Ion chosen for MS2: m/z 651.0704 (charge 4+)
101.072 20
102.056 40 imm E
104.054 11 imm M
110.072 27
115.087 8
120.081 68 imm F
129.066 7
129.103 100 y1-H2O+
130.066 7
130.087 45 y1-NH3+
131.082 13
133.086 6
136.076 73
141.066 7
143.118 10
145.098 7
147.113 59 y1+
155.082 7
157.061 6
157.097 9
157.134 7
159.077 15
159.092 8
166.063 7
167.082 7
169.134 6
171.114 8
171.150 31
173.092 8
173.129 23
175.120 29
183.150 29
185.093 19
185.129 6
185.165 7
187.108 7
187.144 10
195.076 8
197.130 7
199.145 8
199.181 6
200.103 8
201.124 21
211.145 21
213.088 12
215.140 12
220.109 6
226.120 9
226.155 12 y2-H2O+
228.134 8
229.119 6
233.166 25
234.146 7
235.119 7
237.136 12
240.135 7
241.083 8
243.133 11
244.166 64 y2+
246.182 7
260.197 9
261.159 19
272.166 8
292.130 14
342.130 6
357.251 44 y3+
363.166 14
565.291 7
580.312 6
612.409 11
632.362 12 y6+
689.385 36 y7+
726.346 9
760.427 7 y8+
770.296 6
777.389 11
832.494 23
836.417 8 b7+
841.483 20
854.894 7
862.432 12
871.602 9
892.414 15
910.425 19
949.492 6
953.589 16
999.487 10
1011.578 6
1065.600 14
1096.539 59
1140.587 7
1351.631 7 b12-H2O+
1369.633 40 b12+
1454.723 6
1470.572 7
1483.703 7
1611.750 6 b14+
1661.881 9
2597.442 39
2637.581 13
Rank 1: KSFSKEELMSSDLEETAGSTSIPK
Match probability: 90%
Modifications: none
Elemental formula: C110H181N27O43S
Mass error: -0.1 ppm
Bond coverage: 9 of 23
Protein match: Nucleolar protein 56 (NOP56, O00567)
Protein's organism: Homo sapiens
Observed mass: 2600.252 Da

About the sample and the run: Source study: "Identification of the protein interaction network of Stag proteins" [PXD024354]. The specimen is from Homo sapiens. The study maps chromatin-bound STAG1 (SA1) interaction partners in HCT116 cells with and without acute auxin-induced RAD21 (cohesin) degradation. SA1 immunoprecipitations from untreated, auxin-treated, control siRNA and SA1 siRNA cells, plus IgG mock pulldowns, were compared by label-free quantification in three biological replicates. Experimental condition: strain: HCT116 RAD21-mAID-mClover OsTIR1; material: chromatin-bound protein immunoprecipitate. enzyme=trypsin. Analysis was carried out on Q Exactive. Processing: isotope clusters collapsed and converted to charge 1; other peaks left as measured.